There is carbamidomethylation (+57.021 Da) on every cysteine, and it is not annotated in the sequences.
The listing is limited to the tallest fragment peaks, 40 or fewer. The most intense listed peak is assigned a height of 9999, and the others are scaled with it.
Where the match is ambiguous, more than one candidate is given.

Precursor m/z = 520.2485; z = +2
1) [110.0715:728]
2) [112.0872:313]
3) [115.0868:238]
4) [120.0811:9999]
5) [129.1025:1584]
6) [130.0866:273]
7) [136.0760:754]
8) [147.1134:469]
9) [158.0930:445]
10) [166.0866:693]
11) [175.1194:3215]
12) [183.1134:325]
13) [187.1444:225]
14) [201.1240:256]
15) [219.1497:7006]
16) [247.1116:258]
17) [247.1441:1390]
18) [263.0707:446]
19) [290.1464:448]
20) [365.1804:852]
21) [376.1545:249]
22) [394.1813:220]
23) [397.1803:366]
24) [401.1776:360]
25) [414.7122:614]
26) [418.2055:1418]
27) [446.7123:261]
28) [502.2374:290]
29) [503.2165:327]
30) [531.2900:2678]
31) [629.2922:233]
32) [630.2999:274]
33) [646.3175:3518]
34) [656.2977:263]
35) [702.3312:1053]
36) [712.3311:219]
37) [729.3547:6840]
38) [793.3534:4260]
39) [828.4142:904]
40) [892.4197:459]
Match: FVM(+15.99)DQLDR (more likely than not, 75%)
Measured neutral mass: 1038.482 Da
Ions assigned:
112.09,R-NH3 immonium
120.08,F immonium
158.09,y1-NH3
175.12,y1
219.15,a2
247.11,int. VM(+15.99)
247.14,b2
263.07,int. M(+15.99)D
290.15,y2
365.18,y6-CH4SO(2+)
394.18,b3
397.18,y6(2+)
414.71,y7-CH4SO(2+)
446.71,y7(2+)
531.29,y4
629.29,y5-NH3
646.32,y5
729.35,y6-CH4SO
793.35,y6
892.42,y7

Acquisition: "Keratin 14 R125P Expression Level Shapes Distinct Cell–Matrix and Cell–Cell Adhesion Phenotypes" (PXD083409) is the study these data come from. Origin (species): Homo sapiens. The sample: material: integrin adhesion complexes from keratinocytes; time: 72 h culture; extract: DTBP-crosslinked integrin adhesion complex isolation, in-gel trypsin digestion. Cleavage enzyme: trypsin. Which instrument? Q Exactive HF.